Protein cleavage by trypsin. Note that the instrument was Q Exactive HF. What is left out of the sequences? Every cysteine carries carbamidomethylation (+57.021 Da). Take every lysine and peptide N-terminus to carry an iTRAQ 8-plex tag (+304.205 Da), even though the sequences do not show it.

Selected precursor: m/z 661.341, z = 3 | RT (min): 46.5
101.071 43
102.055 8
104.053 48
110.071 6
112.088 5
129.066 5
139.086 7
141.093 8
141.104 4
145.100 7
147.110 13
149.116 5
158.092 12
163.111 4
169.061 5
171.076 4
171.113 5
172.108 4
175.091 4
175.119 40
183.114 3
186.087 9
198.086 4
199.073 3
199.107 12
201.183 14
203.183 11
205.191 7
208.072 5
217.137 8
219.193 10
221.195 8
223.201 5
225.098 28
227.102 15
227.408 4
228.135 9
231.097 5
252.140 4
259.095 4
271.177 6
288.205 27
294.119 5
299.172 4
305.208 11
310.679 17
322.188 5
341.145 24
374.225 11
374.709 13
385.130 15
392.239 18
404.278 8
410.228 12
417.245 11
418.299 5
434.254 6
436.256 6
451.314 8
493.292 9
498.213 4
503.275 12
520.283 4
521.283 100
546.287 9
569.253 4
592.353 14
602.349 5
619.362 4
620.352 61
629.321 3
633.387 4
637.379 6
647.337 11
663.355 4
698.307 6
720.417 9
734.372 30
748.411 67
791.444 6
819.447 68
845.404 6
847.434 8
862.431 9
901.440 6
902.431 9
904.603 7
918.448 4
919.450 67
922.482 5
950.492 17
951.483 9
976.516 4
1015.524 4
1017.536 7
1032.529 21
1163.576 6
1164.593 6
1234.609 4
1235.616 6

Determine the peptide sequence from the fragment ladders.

The precursor appears at m/z 661.341 with charge 3+; its neutral mass is 1981.001 Da.

y series, C-terminal residue first, counted from water plus a proton (19.018):
y1 175.119: +156.101 = R
y2 288.205: +113.086 = L/I
y3 417.245: +129.040 = E
y4 546.287: +129.042 = E
y5 647.337: +101.050 = T
y6 734.372: +87.035 = S
y7 862.431: +128.059 = Q
y8 919.450: +57.019 = G
y9 1032.529: +113.079 = L/I
y10 1163.576: +131.047 = M
y11 1234.609: +71.033 = A
Between the last y ion and the whole peptide (MH+): 747.40 = a gap that this step does not resolve

b series, N-terminal end first, starting from the mass of a proton (1.007):
b1 392.239: +391.232 = S with the terminal +304.21
b2 521.283: +129.044 = E
b3 620.352: +99.069 = V
b4 748.411: +128.059 = Q
b5 819.447: +71.036 = A
b6 950.492: +131.045 = M

This spectrum was matched to SEVQAMLGQSTEELR, which has a computed mass of 1981.009 Da. The masses do not tell L from I, so that choice is not read from the ladders.

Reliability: 99%
Ion assignments:
mz,ion
521.283,b2
819.447,b5
919.450,y8
748.411,b4
620.352,b3
104.053,imm(M)
101.071,imm(Q)
175.119,y1
734.372,y6
288.205,y2
1032.529,y9
392.239,b1
950.492,b6
592.353,a3
503.275,b2-18
158.092,y1-17
647.337,y5
417.245,y3
493.292,a2
186.087,internal-GQ
902.431,y8-17
228.135,internal-VQ
546.287,y4
720.417,a4
862.431,y7
102.055,imm(E)
845.404,y7-17
271.177,y2-17
1163.576,y10
1235.616,y11 iso1
901.440,y8-18
231.097,internal-TE
112.088,imm(R-17)
602.349,b3-18
171.113,internal-LG
1234.609,y11
299.172,internal-VQA
259.095,internal-EE
629.321,y5-18